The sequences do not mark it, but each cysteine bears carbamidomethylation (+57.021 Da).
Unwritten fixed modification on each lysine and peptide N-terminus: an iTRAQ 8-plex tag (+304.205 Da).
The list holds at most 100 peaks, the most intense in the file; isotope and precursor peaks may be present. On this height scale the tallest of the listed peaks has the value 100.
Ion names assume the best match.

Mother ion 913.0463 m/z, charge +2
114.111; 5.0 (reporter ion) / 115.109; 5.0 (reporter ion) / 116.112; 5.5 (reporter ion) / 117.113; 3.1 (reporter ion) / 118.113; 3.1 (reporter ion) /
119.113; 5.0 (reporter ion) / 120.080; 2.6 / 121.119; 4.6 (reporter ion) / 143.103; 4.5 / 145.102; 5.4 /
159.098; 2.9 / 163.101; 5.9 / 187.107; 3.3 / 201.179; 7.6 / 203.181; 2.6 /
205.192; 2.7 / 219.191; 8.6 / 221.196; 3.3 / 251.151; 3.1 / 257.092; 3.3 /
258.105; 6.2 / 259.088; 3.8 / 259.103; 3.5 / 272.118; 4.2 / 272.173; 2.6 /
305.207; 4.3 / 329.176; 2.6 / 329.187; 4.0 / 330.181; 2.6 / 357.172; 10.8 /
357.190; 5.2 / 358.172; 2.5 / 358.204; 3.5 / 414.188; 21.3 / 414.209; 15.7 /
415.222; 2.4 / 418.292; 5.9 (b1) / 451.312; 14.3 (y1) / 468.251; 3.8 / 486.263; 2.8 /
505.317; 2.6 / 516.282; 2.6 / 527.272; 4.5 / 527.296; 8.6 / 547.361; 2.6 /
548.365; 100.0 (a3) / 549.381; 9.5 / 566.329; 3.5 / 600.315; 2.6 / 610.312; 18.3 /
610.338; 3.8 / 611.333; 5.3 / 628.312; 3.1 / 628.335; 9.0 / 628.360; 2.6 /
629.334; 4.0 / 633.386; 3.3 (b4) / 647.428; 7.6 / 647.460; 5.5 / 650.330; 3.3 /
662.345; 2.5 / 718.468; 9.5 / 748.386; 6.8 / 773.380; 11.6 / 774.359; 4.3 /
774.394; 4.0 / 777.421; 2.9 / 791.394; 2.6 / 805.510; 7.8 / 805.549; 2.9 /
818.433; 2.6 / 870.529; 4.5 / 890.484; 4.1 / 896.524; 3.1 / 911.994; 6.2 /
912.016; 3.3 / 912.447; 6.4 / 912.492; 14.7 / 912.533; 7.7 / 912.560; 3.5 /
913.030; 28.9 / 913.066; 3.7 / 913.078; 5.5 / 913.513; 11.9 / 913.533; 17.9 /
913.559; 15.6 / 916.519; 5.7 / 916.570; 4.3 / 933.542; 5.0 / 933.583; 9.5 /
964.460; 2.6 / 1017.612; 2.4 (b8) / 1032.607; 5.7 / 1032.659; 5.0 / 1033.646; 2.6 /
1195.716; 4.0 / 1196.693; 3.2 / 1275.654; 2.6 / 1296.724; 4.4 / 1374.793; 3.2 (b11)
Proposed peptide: LSAGIASILEN[+0.9840]K
Chance of being right: 55%
Neutral mass: 1824.078 Da

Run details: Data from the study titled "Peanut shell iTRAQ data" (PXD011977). The sample is from Arachis hypogaea. Sample details: run type: fraction series; material: shell; extract: high-pH reversed-phase peptide fraction; itraq channels: mixed treatment conditions. Enzyme: trypsin. Instrument = TripleTOF 5600.